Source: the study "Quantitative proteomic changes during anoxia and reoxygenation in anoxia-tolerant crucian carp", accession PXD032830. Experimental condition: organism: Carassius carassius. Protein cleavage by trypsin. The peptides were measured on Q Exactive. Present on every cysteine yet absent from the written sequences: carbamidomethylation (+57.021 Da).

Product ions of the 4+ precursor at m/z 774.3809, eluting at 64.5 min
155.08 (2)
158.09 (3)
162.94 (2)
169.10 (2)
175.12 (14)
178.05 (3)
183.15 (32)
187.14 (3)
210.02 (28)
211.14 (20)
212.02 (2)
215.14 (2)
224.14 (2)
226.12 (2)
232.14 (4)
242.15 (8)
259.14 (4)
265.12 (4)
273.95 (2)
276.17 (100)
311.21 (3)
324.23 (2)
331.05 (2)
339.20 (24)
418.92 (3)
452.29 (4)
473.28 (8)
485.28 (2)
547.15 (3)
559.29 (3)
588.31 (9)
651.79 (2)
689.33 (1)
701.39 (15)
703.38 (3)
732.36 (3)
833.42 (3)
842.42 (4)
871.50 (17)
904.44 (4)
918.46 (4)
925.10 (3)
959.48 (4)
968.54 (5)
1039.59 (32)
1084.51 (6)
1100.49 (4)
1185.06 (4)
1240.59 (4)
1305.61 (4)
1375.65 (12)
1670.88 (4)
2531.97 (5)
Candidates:
1. LPLQLEDAVRPEGEGDEEGRATVNQDTR [0.90]
Mods: none
Formula: C127H208N40O50
Calculated monoisotopic mass: 3093.4963 Da
Share of listed intensity explained: 53%
Cleavages seen: 10 of 27
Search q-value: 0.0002
Ions assigned:
y1-17 158.09
y1 175.12
a2 183.15
b2 211.14
LQ internal 242.15
y2-17 259.14
y2 276.17
b3 324.23
PLQ internal 339.20
b4 452.29
y10(2+) 559.29
y6 732.36
y7 833.42
y8 904.44
y12 1375.65